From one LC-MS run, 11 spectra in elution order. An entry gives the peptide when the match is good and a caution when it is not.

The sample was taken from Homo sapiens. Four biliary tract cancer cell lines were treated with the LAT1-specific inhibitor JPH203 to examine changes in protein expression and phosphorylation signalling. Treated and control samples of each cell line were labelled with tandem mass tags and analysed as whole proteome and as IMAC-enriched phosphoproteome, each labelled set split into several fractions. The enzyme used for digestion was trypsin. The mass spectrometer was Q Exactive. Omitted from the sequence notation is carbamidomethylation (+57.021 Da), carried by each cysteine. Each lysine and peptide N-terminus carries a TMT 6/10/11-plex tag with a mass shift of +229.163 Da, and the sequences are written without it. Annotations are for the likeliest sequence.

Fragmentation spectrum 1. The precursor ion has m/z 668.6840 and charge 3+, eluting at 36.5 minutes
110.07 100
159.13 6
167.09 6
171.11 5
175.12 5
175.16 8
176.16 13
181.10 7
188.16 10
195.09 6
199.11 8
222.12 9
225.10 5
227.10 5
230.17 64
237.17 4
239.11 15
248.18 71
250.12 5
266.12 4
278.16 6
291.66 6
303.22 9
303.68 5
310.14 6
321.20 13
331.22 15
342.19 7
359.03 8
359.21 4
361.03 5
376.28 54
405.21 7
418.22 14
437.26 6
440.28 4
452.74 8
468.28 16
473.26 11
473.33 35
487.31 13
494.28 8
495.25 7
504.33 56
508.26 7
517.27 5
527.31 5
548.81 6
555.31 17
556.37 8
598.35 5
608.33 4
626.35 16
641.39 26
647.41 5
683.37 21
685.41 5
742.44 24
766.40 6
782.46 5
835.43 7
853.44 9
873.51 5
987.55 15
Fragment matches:
ion	m/z
y1 +K	376.28
y2 +Q	504.33
y3 +H	641.39
y3 2+	321.20
y4 +T	742.44
y7 2+ +PTI	527.31
b1 +T	331.22
b2 +H	468.28
b3 +S	555.31
b3 2+	278.16
b4 +A	626.35
b5 +G	683.37
b5 2+	342.19
y2-NH3	487.31
b4-H2O	608.33
b6-H2O	766.40
b7-H3PO4	853.44
a1	303.22
a2	440.28
a4	598.35
int PT-CO	171.11
int PT-H2O	181.10
int PT	199.11
int HS	225.10
int TH	239.11
int HQ	266.12
immonium H	110.07
cleaved tag	230.17
Proposed sequence: THSAGTS[Phospho]PTITHQK
Estimated probability: 65%
Close rivals: THSAGT[Phospho]SPTITHQK, 30%
The site of the modification is ambiguous.
Precursor neutral mass: 2003.030 Da

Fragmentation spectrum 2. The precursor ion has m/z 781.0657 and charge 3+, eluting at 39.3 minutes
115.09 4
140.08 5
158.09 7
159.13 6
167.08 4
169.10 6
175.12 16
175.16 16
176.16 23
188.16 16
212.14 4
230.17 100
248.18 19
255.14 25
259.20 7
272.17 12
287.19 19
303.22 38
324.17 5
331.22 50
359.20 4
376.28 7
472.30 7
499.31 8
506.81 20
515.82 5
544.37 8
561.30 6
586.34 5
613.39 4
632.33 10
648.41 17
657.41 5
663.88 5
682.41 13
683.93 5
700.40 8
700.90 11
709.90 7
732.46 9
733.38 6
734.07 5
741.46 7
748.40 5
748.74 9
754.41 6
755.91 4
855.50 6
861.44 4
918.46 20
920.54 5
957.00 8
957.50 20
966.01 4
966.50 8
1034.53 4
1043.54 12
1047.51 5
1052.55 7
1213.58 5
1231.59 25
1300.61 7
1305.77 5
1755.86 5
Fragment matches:
ion	m/z
y1 +R	175.12
y2 +P	272.17
y3 +S	359.20
y5 +TT	561.30
y6 +A	632.33
y7 +T	733.38
y8 +Q	861.44
y9 +G	918.46
y10 +E	1047.51
y12 +PS	1231.59
y14 +KS[Phospho]	1755.86
b1 +T	331.22
b3 +PA	499.31
b4 +S	586.34
b5 2+ +K	472.30
y1-NH3	158.09
y2-NH3	255.14
y12-H2O	1213.58
y13-H3PO4	1300.61
y17-H3PO4 2+	957.00
b6-H3PO4 2+	506.81
b11-H3PO4 2+	755.91
a1	303.22
parent-H3PO4 3+	748.40
int PA	169.10
int PASK	613.39
cleaved tag	230.17
parent-H3PO4 3+ iso1	748.74
Proposed sequence: TPASKS[Phospho]PSEGQTATTSPR
Estimated probability: 99%
PTMs: phosphorylation on S6
Calculated monoisotopic mass: 2340.1728 Da
Precursor neutral mass: 2340.175 Da

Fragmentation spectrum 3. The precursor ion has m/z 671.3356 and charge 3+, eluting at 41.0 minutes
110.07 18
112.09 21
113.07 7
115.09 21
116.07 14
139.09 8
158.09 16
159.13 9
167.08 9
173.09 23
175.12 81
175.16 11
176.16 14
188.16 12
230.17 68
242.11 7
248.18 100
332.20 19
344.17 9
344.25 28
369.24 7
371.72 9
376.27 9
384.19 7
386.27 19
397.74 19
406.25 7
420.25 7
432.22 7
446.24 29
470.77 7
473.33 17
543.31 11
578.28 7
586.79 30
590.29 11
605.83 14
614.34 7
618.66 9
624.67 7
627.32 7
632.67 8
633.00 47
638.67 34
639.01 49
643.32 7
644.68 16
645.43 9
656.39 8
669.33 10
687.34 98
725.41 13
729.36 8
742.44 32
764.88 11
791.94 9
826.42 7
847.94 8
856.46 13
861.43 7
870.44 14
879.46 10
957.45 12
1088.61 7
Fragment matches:
ion	m/z
y1 +R	175.12
y4 +GAE	432.22
y6 +GT	590.29
y7 +P	687.34
y7 2+	344.17
y11 2+	586.79
b1 +R	386.27
y1-NH3	158.09
y7-H2O	669.33
y8-NH3	826.42
y9-NH3	957.45
y11-NH3 2+	578.28
y15-H3PO4 2+	764.88
b3-NH3	543.31
b4-NH3	656.39
b5-H3PO4	742.44
b5-H3PO4 2+	371.72
b6-H3PO4 2+	420.25
b7-H3PO4 2+	470.77
b9-H3PO4 2+	614.34
parent-H3PO4 3+	638.67
int PGTGA	384.19
immonium R-NH3	112.09
cleaved tag	230.17
parent-H3PO4 3+ iso1	639.01
Proposed sequence: RSSLS[Phospho]PTMRPGTGAER
Estimated probability: 98%
PTMs: phosphorylation on S5
Calculated monoisotopic mass: 2010.9873 Da
Precursor neutral mass: 2010.985 Da

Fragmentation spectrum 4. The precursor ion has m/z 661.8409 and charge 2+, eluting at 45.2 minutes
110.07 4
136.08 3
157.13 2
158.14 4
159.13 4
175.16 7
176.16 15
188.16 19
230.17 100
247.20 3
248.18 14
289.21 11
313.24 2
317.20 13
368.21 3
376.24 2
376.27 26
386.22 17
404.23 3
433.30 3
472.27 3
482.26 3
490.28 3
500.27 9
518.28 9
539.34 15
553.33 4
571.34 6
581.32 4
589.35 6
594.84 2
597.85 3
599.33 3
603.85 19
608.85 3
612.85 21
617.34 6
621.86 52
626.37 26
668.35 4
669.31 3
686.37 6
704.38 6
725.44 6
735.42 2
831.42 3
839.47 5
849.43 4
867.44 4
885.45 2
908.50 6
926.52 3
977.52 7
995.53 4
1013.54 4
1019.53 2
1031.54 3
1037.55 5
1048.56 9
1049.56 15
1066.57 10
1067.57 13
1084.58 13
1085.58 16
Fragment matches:
ion	m/z
y1 +K	376.27
y2 +Y	539.34
y3 +S	626.37
y4 +V	725.44
b1 +S	317.20
y6-H3PO4	908.50
b2-H3PO4	386.22
b3-H3PO4	500.27
b4-H3PO4	599.33
b5-H3PO4	686.37
b6-H3PO4	849.43
a1	289.21
parent-H3PO4 2+	612.85
immonium Y	136.08
cleaved tag	230.17
Proposed sequence: SS[Phospho]NVSYK
Estimated probability: 80%
Close rivals: SSNVS[Phospho]YK, 15%
The site of the modification is ambiguous.
Precursor neutral mass: 1321.667 Da

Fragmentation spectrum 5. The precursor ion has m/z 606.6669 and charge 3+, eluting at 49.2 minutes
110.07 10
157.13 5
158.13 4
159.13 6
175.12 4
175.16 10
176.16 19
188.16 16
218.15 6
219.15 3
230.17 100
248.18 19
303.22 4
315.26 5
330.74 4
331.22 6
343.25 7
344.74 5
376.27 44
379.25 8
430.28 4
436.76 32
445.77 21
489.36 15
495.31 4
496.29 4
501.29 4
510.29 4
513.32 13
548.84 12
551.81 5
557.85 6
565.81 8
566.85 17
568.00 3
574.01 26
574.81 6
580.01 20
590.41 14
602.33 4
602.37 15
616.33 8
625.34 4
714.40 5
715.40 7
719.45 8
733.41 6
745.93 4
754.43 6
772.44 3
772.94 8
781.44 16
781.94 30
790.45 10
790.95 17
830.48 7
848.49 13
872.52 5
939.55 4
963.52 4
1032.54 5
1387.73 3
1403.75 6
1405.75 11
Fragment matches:
ion	m/z
y1 +K	376.27
y2 +L	489.36
y3 +T	590.41
y4 +E	719.45
y5 +E	848.49
y6 +D	963.52
b1 +T	331.22
b2 2+ +K	344.74
y5-H2O	830.48
y7-H3PO4	1032.54
b3-H3PO4 2+	379.25
b4-H3PO4	872.52
b4-H3PO4 2+	436.76
b5-H3PO4 2+	501.29
b6-H3PO4 2+	565.81
b7-H3PO4 2+	616.33
a1	303.22
parent-H3PO4 3+	574.01
cleaved tag	230.17
Proposed sequence: TKS[Phospho]DEETLK
Estimated probability: 99%
PTMs: phosphorylation on S3
Calculated monoisotopic mass: 1816.9792 Da
Precursor neutral mass: 1816.979 Da

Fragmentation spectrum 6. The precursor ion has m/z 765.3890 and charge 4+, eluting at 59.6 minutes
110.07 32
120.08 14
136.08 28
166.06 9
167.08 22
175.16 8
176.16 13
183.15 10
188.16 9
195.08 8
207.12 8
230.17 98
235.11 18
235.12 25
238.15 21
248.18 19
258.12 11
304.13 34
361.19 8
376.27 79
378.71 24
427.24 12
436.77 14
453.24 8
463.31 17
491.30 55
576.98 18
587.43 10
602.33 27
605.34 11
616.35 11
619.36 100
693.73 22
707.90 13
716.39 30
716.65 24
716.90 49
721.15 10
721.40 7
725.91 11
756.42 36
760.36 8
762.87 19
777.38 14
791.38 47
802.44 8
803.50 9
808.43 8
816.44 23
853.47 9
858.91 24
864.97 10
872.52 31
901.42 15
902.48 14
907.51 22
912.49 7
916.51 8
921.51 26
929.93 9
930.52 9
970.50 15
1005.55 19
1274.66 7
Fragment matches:
ion	m/z
y1 +K	376.27
y2 +D	491.30
y3 +Q	619.36
y4 +H	756.42
y4 2+	378.71
y5 +P	853.47
y5 2+	427.24
b1 +K	587.43
b3 +SE	803.50
b4 +S[Phospho]	970.50
y3-NH3	602.33
y9-H3PO4 2+	616.35
b4-H3PO4	872.52
b4-H3PO4 2+	436.77
b10-H3PO4 2+	816.44
b11-H3PO4 2+	864.97
b12-H3PO4 2+	921.51
int PFRETE	760.36
immonium H	110.07
immonium F	120.08
cleaved tag	230.17
Proposed sequence: KSES[Phospho]PFRETEPLVS[Phospho]PHQDK
Estimated probability: 95%
PTMs: phosphorylation on S4 and phosphorylation on S14
Calculated monoisotopic mass: 3057.5182 Da
Precursor neutral mass: 3057.527 Da

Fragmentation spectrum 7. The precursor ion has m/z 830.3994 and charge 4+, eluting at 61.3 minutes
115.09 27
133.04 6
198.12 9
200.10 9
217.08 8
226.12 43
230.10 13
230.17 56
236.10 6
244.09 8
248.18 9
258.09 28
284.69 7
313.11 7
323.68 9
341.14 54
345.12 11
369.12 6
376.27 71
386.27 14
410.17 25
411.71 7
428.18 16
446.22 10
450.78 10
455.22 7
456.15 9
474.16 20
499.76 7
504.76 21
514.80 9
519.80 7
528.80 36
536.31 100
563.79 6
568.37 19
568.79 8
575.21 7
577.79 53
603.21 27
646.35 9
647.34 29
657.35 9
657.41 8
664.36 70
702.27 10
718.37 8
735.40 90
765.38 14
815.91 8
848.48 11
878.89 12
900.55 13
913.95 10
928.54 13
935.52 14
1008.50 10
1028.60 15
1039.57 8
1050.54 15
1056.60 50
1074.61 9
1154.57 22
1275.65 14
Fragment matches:
ion	m/z
y1 +K	376.27
y2 +C	536.31
y3 +Q	664.36
y4 +A	735.40
y5 +L	848.48
y6 +S	935.52
y7 +D	1050.54
y9 +PQ	1275.65
b1 +R	386.27
b8	1154.57
b8 2+	577.79
b13 2+	878.89
y3-H2O	646.35
y3-NH3	647.34
y4-NH3	718.37
b3-H3PO4	568.37
b3-H3PO4 2+	284.69
b5-H2O 2+	411.71
b6-H2O 2+	455.22
b7-H3PO4	928.54
b7-H2O	1008.50
b7-H2O 2+	504.76
b8-H3PO4	1056.60
b8-H3PO4 2+	528.80
b8-H2O 2+	568.79
b10-H3PO4 2+	657.35
b12-H3PO4 2+	765.38
int QP-CO	198.12
int AQ	200.10
int SE	217.08
int QP	226.12
int PC-CO	230.10
int QD	244.09
int PC	258.09
int PQD	341.14
int PCS	345.12
int PQDS	428.18
int PCSE	474.16
int PCSEE	603.21
int PCSEEV	702.27
immonium C(cam)	133.04
cleaved tag	230.17
Proposed sequence: RIS[Phospho]SSSVQPCSEEVSTPQDSLAQCK
Estimated probability: 70%
Close rivals: RISSS[Phospho]SVQPCSEEVSTPQDSLAQCK, 15%; RISSSS[Phospho]VQPCSEEVSTPQDSLAQCK, 5%; RISS[Phospho]SSVQPCSEEVSTPQDSLAQCK, 5%
The site of the modification is ambiguous.
Precursor neutral mass: 3317.568 Da

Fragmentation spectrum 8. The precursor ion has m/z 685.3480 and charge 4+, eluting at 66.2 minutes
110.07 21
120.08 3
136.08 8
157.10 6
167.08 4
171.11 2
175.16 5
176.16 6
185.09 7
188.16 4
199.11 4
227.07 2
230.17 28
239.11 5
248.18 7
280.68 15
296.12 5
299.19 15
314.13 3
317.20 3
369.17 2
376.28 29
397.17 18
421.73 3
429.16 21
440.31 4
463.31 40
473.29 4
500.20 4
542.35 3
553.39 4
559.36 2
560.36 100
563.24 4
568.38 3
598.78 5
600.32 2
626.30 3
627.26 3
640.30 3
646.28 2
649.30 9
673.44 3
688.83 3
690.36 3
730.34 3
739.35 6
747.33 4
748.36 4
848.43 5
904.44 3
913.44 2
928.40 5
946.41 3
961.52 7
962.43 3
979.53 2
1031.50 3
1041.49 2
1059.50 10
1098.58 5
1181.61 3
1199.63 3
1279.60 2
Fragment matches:
ion	m/z
y1 +K	376.28
y2 +S	463.31
y3 +P	560.36
y3 2+	280.68
y4 +I	673.44
b1 +S[Phospho]	397.17
b6	946.41
b7 +L	1059.50
b8 2+ +H	598.78
b9 2+ +T	649.30
b11 2+ +PT	748.36
b15 2+	962.43
y3-H2O	542.35
b3-H2O	563.24
b6-H3PO4	848.43
b6-H2O	928.40
b7-H3PO4	961.52
b7-H2O	1041.49
b8-H3PO4	1098.58
b9-H3PO4	1199.63
b9-H2O	1279.60
b9-H3PO4 2+	600.32
b9-H2O 2+	640.30
b10-H2O 2+	688.83
b11-H2O 2+	739.35
b15-H3PO4 2+	913.44
a1	369.17
a7	1031.50
int PS-CO	157.10
int PS-H2O	167.08
int TP-CO	171.11
int PS	185.09
int TP	199.11
int HT	239.11
int PSE-H2O	296.12
int PSE	314.13
int PSED	429.16
int PSEDA	500.20
int PTPSED	627.26
immonium H	110.07
immonium Y	136.08
cleaved tag	230.17
Proposed sequence: S[Phospho]PSTTYLHTPTPSEDAAIPSK
Estimated probability: 95%
PTMs: phosphorylation on S1
Calculated monoisotopic mass: 2737.3617 Da
Precursor neutral mass: 2737.363 Da

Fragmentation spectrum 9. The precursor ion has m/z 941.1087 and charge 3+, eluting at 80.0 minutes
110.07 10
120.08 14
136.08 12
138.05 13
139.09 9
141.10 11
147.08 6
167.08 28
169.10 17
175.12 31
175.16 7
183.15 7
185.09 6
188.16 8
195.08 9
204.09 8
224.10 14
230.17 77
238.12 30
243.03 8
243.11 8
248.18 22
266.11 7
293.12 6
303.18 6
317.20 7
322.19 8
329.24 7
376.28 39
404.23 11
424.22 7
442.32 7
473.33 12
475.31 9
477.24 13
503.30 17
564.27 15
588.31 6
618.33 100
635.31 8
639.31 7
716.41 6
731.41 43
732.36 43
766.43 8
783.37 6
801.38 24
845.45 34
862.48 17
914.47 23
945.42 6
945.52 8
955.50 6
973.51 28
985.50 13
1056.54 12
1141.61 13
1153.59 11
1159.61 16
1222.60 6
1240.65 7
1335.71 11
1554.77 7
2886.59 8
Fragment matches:
ion	m/z
y1 +R	175.12
y2 +Q	303.18
y4 +SS	477.24
y5 +S	564.27
y6 +A	635.31
y7 +P	732.36
b1 +S	317.20
b2 +S	404.23
b3 +V	503.30
b4 +D	618.33
b5 +L	731.41
b6 +N	845.45
b7 +Q	973.51
b9 +VS	1159.61
y8-H3PO4	801.38
y9-H3PO4	914.47
y10-H3PO4	985.50
y11-H3PO4	1056.54
y12-H3PO4	1153.59
b7-H2O	955.50
b9-H2O	1141.61
a3	475.31
a7	945.52
int PA-CO	141.10
int PA	169.10
int NQ	243.11
cleaved tag	230.17
Proposed sequence: SSVDLNQVSMLS[Phospho]PAALS[Phospho]PASSSQR
Estimated probability: 95%
PTMs: phosphorylation on S12 and phosphorylation on S17
Calculated monoisotopic mass: 2820.2969 Da
Precursor neutral mass: 2820.304 Da

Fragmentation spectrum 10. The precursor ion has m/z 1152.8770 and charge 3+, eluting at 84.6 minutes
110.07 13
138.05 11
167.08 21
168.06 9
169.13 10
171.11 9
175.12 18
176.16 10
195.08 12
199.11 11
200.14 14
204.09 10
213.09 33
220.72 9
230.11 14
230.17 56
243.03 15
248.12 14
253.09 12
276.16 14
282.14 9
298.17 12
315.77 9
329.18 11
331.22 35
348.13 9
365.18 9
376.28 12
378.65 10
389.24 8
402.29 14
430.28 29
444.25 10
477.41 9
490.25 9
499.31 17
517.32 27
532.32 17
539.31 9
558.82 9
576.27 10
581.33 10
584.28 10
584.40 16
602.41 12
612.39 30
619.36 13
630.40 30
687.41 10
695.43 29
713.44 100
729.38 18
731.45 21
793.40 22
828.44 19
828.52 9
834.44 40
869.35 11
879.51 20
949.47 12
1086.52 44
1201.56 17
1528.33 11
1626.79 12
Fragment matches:
ion	m/z
y1 +R	175.12
y4 +PLF	532.32
y5 +S	619.36
y7 +NT	834.44
y8 +D	949.47
y9 +H	1086.52
y10 +D	1201.56
b1 +T	331.22
b2 +V	430.28
b3 +S	517.32
b4 +L	630.40
b5 +T	731.45
b3-H2O	499.31
b4-H2O	612.39
b5-H2O	713.44
a2	402.29
a4	602.41
int TP-CO	171.11
int TP	199.11
int PD	213.09
int TQ	230.11
int DH	253.09
int SPL	298.17
int TQV	329.18
immonium H	110.07
cleaved tag	230.17
Proposed sequence: TVSLTPS[Phospho]PTTQVET[Phospho]PDLVDHDNTSPLFR
Estimated probability: 35%
Close rivals: TVSLTPS[Phospho]PT[Phospho]TQVETPDLVDHDNTSPLFR, 15%; TVSLTPS[Phospho]PTT[Phospho]QVETPDLVDHDNTSPLFR, 15%; TVSLT[Phospho]PS[Phospho]PTTQVETPDLVDHDNTSPLFR, 5%; anything else, 30%
The site of the modification is ambiguous.
Precursor neutral mass: 3455.609 Da

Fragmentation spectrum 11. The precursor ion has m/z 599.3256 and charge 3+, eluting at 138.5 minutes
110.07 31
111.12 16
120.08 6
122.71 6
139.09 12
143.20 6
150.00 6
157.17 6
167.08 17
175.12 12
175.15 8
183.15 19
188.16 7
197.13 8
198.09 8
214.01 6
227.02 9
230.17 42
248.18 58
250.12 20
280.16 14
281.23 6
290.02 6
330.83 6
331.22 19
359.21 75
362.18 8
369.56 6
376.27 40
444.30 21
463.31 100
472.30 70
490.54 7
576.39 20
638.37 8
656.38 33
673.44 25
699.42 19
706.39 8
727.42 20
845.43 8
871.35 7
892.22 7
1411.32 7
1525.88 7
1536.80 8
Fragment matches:
ion	m/z
y1 +K	376.27
y2 +S	463.31
y3 +I	576.39
y4 +P	673.44
b1 +E	359.21
b2 +I	472.30
b4 +PS	656.38
b5 +A	727.42
b4-H2O	638.37
a1	331.22
a2	444.30
a5	699.42
cleaved tag	230.17
Proposed sequence: EIPSATQS[Phospho]PISK
Estimated probability: 85%
Close rivals: EIPSAT[Phospho]QSPISK, 15%
The site of the modification is ambiguous.
PTMs: phosphorylation on S8
Calculated monoisotopic mass: 1794.9534 Da
Precursor neutral mass: 1794.955 Da